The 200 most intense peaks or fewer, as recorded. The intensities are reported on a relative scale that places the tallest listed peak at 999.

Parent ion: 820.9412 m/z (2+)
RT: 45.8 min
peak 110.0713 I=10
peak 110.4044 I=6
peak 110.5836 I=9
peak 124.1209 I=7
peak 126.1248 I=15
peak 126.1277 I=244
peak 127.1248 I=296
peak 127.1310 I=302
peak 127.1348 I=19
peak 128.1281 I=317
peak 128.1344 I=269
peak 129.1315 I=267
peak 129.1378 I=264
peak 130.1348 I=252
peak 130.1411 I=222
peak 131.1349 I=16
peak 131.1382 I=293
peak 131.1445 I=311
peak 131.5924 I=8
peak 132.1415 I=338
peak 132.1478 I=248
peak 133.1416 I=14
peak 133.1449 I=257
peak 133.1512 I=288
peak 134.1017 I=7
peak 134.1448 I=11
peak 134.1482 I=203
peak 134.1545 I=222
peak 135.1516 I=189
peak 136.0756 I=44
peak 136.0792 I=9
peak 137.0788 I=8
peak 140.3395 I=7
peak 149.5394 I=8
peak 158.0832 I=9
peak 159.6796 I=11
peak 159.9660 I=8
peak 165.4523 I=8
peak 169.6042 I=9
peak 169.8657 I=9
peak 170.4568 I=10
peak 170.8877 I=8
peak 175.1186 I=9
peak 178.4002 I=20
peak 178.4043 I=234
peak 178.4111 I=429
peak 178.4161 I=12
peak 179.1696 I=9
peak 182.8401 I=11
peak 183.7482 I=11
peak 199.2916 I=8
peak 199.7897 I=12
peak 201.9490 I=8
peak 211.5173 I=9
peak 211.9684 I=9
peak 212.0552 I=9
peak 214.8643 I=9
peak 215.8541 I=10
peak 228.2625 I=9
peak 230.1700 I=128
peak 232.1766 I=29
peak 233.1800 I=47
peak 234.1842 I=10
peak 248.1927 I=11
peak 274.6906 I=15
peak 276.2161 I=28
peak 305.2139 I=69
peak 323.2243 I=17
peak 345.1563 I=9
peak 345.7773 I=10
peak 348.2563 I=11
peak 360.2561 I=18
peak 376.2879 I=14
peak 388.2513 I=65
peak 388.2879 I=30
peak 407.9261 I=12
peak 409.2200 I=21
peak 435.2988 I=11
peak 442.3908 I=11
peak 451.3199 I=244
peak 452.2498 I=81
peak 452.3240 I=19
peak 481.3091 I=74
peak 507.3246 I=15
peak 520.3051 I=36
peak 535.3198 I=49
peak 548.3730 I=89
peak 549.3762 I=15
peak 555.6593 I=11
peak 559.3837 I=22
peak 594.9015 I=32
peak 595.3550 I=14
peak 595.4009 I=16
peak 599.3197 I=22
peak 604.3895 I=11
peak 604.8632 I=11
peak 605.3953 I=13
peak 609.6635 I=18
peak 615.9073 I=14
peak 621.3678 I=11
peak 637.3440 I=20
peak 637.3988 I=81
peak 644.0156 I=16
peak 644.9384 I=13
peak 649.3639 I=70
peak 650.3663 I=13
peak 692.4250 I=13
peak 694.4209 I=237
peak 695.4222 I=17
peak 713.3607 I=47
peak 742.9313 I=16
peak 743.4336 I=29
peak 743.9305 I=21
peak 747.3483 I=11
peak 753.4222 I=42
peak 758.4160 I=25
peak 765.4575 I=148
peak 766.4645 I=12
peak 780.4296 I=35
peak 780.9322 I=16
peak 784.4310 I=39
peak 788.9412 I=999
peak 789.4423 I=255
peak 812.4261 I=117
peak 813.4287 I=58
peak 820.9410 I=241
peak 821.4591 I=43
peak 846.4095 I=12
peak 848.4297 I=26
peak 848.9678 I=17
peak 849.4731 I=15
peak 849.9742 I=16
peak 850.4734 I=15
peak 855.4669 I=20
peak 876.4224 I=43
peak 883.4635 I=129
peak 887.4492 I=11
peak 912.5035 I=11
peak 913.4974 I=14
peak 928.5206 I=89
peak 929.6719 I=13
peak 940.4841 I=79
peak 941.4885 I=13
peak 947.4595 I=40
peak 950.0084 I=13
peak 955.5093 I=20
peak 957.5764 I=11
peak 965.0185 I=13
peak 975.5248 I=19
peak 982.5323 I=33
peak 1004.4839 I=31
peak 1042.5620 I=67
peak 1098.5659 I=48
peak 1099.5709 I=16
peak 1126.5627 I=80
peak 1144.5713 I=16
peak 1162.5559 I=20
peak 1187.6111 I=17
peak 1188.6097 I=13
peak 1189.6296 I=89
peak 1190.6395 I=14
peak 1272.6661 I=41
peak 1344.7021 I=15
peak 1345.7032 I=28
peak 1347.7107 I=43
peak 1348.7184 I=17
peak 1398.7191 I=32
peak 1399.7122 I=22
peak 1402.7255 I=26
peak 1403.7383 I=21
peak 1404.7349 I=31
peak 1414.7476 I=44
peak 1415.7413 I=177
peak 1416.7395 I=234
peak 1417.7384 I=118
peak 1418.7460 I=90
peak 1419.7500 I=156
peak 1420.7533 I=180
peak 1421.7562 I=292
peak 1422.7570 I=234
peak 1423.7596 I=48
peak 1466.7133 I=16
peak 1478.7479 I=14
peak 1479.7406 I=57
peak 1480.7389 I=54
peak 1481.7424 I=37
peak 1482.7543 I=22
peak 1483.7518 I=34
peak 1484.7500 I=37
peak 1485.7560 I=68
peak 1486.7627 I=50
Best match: [TMTpro]-M[Oxidation]FNYAGWK[TMTpro]
Probability: 99%
Close rivals: none
Chemical formula: C65[13C]14H115N13[15N]4O18S | Share of listed intensity explained: 63% | From protein: Ceramide synthase 2 (CERS2, Q96G23) | Location: 251-258 | Taxon: Homo sapiens | Measured neutral mass: 1639.868 Da | Order not shown by the fragments: none
Fragment annotation:
ion	m/z
reporter	126.1248
reporter	126.1277
reporter	127.1248
reporter	127.1310
reporter	127.1348
reporter	128.1281
reporter	128.1344
reporter	129.1315
reporter	129.1378
reporter	130.1348
reporter	130.1411
reporter	131.1349
reporter	131.1382
reporter	131.1445
reporter	132.1415
reporter	132.1478
reporter	133.1416
reporter	133.1449
reporter	133.1512
reporter	134.1448
reporter	134.1482
reporter	134.1545
reporter	135.1516
imm Y	136.0756
imm Y isotope	137.0788
whole tag	305.2139
y1	451.3199
b1	452.2498
y1 isotope	452.3240
b2-CH4SO	535.3198
b2	599.3197
y2	637.3988
b3-CH4SO	649.3639
b3-CH4SO isotope	650.3663
y3	694.4209
y3 isotope	695.4222
b3	713.3607
y4	765.4575
y4 isotope	766.4645
prec-CH4SO^2+	788.9412
prec-CH4SO^2+ isotope	789.4423
prec-NH3^2+	812.4261
prec^2+	820.9410
a4	848.4297
b4	876.4224
b5-CH4SO	883.4635
y5	928.5206
b6-CH4SO	940.4841
b6-CH4SO isotope	941.4885
b5	947.4595
b6	1004.4839
y6	1042.5620
b7-CH4SO	1126.5627
y7	1189.6296
y7 isotope	1190.6395

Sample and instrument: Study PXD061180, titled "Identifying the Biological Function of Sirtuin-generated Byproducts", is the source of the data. Sample: Homo sapiens. Conditions of this sample: strain: HCT116; material: cell lysate; extract: soluble fraction after 48-58 °C heat gradient; multiplexed treatments: water control, O-acetyl-ADP-ribose, ADP-ribose, nicotinamide, NAD, AMP (1 mM each). Digestion enzyme: trypsin. For these measurements the instrument was Orbitrap Fusion Lumos and fragmentation was done by HCD.